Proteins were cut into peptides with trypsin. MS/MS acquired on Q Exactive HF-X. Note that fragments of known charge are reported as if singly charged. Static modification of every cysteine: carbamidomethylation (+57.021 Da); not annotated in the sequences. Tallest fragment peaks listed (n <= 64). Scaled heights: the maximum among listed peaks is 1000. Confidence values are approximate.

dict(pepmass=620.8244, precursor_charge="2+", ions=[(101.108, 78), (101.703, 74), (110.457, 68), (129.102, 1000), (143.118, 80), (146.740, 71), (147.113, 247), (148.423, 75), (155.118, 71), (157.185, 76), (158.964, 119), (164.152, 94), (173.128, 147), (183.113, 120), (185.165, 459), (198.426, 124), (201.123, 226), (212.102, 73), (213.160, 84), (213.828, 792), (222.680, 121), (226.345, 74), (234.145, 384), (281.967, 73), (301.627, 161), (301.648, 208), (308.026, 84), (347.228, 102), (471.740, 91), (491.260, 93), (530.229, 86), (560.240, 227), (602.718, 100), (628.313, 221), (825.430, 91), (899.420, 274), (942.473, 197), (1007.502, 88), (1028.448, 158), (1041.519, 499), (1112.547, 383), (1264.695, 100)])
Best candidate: KASEVYSEISK
Confidence: secure
Monoisotopic mass: 1239.6347 Da | Mass error: -0.4 ppm | Matched intensity: 32% | Bonds covered: 5 of 10 | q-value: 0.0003
Marked peaks: 129.102 -> y1-H2O, 234.145 -> y2, 1112.547 -> y10, 147.113 -> y1, 183.113 -> b2-NH3, 347.228 -> y3, 825.430 -> y7, 1007.502 -> b9, 101.108 -> a1